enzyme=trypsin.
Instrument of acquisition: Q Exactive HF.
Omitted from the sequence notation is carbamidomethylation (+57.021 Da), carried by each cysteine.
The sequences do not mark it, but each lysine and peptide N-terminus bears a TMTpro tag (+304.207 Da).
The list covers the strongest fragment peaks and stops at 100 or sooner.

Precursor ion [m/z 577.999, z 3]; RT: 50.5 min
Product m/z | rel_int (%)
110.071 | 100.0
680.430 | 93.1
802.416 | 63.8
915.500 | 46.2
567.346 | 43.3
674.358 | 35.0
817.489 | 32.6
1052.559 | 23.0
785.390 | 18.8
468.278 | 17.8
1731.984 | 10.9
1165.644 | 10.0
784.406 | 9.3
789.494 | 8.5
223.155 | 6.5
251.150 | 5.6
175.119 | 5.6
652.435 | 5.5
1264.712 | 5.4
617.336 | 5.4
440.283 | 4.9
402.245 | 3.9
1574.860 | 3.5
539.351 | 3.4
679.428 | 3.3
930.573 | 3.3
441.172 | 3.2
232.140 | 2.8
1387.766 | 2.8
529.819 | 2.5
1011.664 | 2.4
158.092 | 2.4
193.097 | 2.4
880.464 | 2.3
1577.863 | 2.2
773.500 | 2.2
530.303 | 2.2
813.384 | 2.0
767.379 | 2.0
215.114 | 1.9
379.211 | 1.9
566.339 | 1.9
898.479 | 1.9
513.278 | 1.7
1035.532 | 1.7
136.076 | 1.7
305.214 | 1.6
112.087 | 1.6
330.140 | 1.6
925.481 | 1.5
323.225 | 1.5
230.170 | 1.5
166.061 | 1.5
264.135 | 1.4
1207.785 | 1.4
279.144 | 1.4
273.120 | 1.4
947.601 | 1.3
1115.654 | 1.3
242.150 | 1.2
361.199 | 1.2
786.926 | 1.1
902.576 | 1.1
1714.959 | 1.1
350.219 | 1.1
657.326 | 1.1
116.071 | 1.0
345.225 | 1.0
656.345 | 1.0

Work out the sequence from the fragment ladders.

For precursor m/z 577.999 and charge 3+: neutral mass 1730.975 Da.

y ions, from the C-terminus, starting at water plus a proton (19.018):
y1 175.119: +156.101 = R
y2 232.140: +57.021 = G
y3 345.225: +113.085 = L/I
y4 402.245: +57.020 = G
y5 530.303: +128.058 = Q
y6 617.336: +87.033 = S
y7 674.358: +57.022 = G
y8 802.416: +128.058 = Q
y9 915.500: +113.084 = L/I
y10 1052.559: +137.059 = H
y11 1165.644: +113.085 = L/I
y12 1264.712: +99.068 = V
From the end of the y ladder to the whole peptide (MH+): 467.27 = Y with the terminal +304.21

b-ion ladder, read starting at the N-terminus, from a single proton (1.007):
b1 468.278: +467.271 = Y with the terminal +304.21
b2 567.346: +99.068 = V
b3 680.430: +113.084 = L/I
b4 817.489: +137.059 = H
b5 930.573: +113.084 = L/I
b7 1115.654: +185.081 = perhaps A + N, or G + Q (order unknown)
b? 1387.766: +272.112 = an unassigned stretch
Final b -> MH+ less water: 326.21 = an unassigned stretch

The sequence assigned to this spectrum is YVLHIQGSQGIGR, and its computed mass is 1730.975 Da. The steps do not tell L from I, so the letters chosen there are not shown by the ladders.

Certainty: confident, 99%
Fragment annotation:
m/z 110.07: imm H
m/z 112.09: imm R-NH3
m/z 136.08: imm Y
m/z 158.09: y1-NH3
m/z 175.12: y1
m/z 215.11: y2-NH3
m/z 223.16: internal-LH-CO
m/z 232.14: y2
m/z 242.15: internal-IQ
m/z 251.15: internal-LH
m/z 273.12: internal-QGS
m/z 305.21: intact tag
m/z 330.14: internal-GSQG
m/z 345.23: y3
m/z 350.22: internal-VLH
m/z 379.21: internal-HIQ
m/z 402.25: y4
m/z 440.28: a1
m/z 468.28: b1
m/z 513.28: y5-NH3
m/z 529.82: b6++
m/z 530.30: y5
m/z 539.35: a2
m/z 567.35: b2
m/z 617.34: y6
m/z 652.44: a3
m/z 656.35: y7-H2O
m/z 657.33: y7-NH3
m/z 674.36: y7
m/z 680.43: b3
m/z 784.41: y8-H2O
m/z 785.39: y8-NH3
m/z 789.49: a4
m/z 802.42: y8
m/z 817.49: b4
m/z 898.48: y9-NH3
m/z 902.58: a5
m/z 915.50: y9
m/z 930.57: b5
m/z 1035.53: y10-NH3
m/z 1052.56: y10
m/z 1115.65: b7
m/z 1165.64: y11
m/z 1264.71: y12
m/z 1387.77: b10
m/z 1731.98: p